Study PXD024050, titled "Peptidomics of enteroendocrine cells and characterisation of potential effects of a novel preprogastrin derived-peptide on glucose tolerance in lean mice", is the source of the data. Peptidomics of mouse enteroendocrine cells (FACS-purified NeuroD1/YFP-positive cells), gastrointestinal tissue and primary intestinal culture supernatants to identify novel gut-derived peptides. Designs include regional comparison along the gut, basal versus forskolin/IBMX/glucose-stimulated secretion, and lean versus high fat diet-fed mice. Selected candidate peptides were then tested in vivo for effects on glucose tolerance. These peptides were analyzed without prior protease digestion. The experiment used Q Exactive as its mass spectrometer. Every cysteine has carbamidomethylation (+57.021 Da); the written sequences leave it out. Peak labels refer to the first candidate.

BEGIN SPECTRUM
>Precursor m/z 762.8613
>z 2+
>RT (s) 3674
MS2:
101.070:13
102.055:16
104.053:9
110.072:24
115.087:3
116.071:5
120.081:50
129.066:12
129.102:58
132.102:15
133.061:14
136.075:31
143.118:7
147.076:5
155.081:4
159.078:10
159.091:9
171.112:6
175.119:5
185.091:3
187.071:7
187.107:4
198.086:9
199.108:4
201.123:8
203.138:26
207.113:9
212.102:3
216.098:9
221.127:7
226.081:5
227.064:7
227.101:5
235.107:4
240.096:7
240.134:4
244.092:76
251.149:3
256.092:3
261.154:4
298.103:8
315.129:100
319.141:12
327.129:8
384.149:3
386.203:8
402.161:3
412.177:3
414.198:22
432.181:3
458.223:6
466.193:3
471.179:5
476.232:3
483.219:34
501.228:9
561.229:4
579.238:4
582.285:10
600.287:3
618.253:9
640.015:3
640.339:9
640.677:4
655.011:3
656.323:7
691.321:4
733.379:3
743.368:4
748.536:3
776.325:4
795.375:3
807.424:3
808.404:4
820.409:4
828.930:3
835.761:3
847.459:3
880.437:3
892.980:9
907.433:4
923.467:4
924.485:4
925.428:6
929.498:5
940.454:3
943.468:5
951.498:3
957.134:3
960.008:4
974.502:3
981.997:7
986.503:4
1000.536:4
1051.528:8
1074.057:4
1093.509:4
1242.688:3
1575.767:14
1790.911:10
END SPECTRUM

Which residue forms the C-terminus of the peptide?
It is leucine or isoleucine (L/I).

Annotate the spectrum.
y1+ +L at 132.102, y2+ +A at 203.138, y5+ +EGS at 476.232, y8+ +GGT at 691.321, y10+ +SF at 925.428, b2+ +DQ at 244.092, b3+ +A at 315.129, b4+ +V at 414.198, b5+ +S at 501.228, b6+ +V at 600.287, y5-H2O+ at 458.223, y12-H2O+ at 1093.509, b2-H2O+ at 226.081, b2-NH3+ at 227.064, b3-NH3+ at 298.103, b5-H2O+ at 483.219, b6-H2O+ at 582.285, a2+ at 216.098, a4+ at 386.203, int(AV-CO) at 143.118, int(GT) at 159.078, int(AV) at 171.112, int(EG) at 187.071, int(VS) at 187.107, int(SF-CO) at 207.113, int(SF) at 235.107, immonium Q at 101.070, immonium E at 102.055, immonium F at 120.081

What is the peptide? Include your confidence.
DQAVSVSFGGTEGSAL, probability 0.99

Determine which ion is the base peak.
mz=315.129; ion=b3+; description=the first 3 residues (DQA), charge 1+

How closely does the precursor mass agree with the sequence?
Theory gives m/z 762.8625; the error is then -1.5 ppm.

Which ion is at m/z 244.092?
m/z 244.092 is assigned as b2+, that is, the first 2 residues (DQ), charge 1+.

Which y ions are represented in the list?
y1, y2, y5, y8 and y10.